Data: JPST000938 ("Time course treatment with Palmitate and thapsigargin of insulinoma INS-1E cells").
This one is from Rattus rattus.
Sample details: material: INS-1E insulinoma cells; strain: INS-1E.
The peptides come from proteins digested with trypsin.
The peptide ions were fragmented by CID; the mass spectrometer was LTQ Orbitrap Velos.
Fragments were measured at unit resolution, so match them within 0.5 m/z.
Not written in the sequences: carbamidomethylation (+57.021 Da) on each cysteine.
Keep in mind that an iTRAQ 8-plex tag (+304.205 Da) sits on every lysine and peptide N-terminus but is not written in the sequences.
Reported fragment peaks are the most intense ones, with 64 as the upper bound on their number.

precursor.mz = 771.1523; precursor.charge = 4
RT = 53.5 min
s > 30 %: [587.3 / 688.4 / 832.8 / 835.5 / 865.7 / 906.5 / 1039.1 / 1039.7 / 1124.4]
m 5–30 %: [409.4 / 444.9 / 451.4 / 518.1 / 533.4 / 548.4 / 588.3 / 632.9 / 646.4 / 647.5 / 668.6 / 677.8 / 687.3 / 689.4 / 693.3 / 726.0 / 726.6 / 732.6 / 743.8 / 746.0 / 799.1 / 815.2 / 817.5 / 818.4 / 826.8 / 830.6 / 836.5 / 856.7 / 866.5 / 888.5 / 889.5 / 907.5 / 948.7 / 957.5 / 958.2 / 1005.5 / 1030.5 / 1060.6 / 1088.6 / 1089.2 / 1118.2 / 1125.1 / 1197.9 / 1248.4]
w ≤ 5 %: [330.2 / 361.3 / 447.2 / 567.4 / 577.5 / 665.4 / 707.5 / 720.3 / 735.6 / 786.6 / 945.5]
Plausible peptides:
1) VEIIAN[Deamidated]DQGNRITPSYVAFTPEGER, 95%
Modified residues: deamidation on N6; Chemical formula: C128[13C]7H213N36[15N]O45; Precursor error: +2.6 ppm; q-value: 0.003; From protein: Endoplasmic reticulum chaperone BiP (Hspa5, P06761); Position in protein: 50-74; Precursor neutral mass: 3080.580 Da; Stretches of unproven order: V1-E2, I4-A5, Q8-I12, P14-S15, P21-E22, G23-R25
Fragment assignments: y(3) (361.3); b(2) (533.4); y(5) (587.3); y(5) isotope (588.3); b(3) (646.4); b(3) isotope (647.5); y(6) (688.4); y(6) isotope (689.4); b(12)^2+ (815.2); y(7)-H2O (817.5); b(5) (830.6); y(7) (835.5); y(7) isotope (836.5); b(13)-H2O^2+ (856.7); b(13)^2+ (865.7); y(8)-H2O (888.5); y(8)-H2O isotope (889.5); y(8) (906.5); y(8) isotope (907.5); b(6) (945.5); b(15)-H2O^2+ (948.7); b(15)^2+ (957.5); y(9) (1005.5); b(16)^2+ (1039.1); b(7) (1060.6); b(17)^2+ (1088.6); b(18)^2+ (1124.4); b(19)^2+ (1197.9); b(20)^2+ (1248.4)